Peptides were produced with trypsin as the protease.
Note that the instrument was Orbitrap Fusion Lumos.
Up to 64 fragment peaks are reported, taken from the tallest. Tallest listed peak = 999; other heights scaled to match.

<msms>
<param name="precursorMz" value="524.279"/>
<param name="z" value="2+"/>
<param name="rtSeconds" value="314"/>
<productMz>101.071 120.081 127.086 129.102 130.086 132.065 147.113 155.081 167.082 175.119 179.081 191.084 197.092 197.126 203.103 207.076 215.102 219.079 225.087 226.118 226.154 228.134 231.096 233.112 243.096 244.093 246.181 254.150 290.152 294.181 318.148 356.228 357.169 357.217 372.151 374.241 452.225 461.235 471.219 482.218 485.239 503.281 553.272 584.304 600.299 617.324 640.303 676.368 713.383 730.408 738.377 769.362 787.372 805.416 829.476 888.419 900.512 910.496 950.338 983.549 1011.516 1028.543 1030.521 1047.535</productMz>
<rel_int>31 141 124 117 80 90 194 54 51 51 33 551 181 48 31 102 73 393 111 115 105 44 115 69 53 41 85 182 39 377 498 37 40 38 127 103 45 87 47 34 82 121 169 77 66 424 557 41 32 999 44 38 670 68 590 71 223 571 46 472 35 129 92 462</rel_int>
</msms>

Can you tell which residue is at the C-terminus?
K = lysine.

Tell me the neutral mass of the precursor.
Neutral mass = 2 × (m/z − 1.00728) = 1046.543 Da.

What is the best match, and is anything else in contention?
M[Oxidation]AVLNEQVK
Confidence in the match: very strong, 99%

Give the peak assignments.
147.113 = y1 +K, 246.181 = y2 +V, 374.241 = y3 +Q, 503.281 = y4 +E, 617.324 = y5 +N, 730.408 = y6 +L, 829.476 = y7 +V, 900.512 = y8 +A, 219.079 = b2 +M[Oxidation]A, 318.148 = b3 +V, 129.102 = y1-H2O, 130.086 = y1-NH3, 356.228 = y3-H2O, 600.299 = y5-NH3, 713.383 = y6-NH3, 155.081 = b2-CH4SO, 254.150 = b3-CH4SO, 738.377 = b7-CH4SO, 191.084 = a2, 290.152 = a3, 228.134 = internal-LN, 244.093 = internal-NE, 372.151 = internal-NEQ, 471.219 = internal-NEQV, 101.071 = immonium Q

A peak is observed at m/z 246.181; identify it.
m/z 246.181 = y2; the last 2 residues (VK), charge 1+.